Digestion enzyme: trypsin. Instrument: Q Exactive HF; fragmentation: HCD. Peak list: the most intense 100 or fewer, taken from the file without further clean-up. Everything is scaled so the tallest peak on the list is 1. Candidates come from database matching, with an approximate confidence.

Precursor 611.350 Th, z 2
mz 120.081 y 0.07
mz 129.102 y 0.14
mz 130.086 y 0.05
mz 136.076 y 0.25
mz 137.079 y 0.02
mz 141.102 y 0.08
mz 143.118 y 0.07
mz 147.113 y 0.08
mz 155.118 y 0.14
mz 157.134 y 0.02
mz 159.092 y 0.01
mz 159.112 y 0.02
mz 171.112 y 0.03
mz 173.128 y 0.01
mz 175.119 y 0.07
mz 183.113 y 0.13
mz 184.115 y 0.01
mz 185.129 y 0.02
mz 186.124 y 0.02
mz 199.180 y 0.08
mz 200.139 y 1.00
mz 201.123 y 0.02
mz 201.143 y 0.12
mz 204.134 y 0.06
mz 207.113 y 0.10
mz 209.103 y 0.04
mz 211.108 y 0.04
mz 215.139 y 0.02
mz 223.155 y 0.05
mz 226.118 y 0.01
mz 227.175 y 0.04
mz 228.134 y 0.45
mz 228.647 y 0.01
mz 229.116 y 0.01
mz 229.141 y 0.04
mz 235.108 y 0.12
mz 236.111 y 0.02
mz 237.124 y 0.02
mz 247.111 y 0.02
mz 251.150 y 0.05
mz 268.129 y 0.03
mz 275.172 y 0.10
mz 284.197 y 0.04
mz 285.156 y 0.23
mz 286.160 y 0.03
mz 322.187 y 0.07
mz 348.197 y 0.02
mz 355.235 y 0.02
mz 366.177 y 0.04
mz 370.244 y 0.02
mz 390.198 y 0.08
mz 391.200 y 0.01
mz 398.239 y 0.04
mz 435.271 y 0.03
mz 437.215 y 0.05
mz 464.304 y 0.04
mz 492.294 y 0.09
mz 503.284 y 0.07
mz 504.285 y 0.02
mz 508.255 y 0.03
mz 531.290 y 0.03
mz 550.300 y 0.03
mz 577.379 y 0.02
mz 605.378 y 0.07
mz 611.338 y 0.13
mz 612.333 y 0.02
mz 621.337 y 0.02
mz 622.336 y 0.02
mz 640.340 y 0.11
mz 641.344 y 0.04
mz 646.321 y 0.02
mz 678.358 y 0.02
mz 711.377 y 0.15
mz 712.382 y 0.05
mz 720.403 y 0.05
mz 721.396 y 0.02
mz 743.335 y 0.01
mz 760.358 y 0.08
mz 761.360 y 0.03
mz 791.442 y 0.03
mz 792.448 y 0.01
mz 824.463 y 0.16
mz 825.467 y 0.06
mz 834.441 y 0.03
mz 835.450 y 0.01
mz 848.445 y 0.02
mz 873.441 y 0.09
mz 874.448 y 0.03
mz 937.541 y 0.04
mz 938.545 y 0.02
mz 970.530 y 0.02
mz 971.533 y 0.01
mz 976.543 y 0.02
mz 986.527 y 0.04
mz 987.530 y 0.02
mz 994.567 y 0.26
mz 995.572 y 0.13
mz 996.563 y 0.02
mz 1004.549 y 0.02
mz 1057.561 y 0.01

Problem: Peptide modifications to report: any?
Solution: No, there is none to report.

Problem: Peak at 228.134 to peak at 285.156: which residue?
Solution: The residue matching the gap of 57.022 is glycine (G), residue mass 57.021.

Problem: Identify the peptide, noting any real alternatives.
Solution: NIGIIAHIDAGK - almost certain

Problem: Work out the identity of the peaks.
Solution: 129.102 y1-18; 130.086 y1-17; 143.118 int(IG-28); 147.113 y1; 157.134 int(IA-28); 171.112 int(IG); 185.129 int(IA); 186.124 y2-18; 199.180 int(II-28); 200.139 a2; 201.123 int(ID-28); 201.143 a2 iso1; 204.134 y2; 209.103 int(AH); 211.108 b2-17; 223.155 int(HI-28); 227.175 int(II); 228.134 b2; 229.116 int(ID); 251.150 int(HI); 268.129 b3-17; 275.172 y3; 284.197 int(IGI); 285.156 b3; 286.160 b3 iso1; 322.187 int(IAH); 355.235 int(GIIA); 366.177 int(HID); 370.244 a4; 390.198 y4; 391.200 y4 iso1; 398.239 b4; 435.271 int(IIAH); 437.215 int(AHID); 503.284 y5; 504.285 y5 iso1; 640.340 y6; 641.344 y6 iso1; 711.377 y7; 712.382 y7 iso1; 824.463 y8; 825.467 y8 iso1; 937.541 y9; 938.545 y9 iso1; 994.567 y10; 995.572 y10 iso1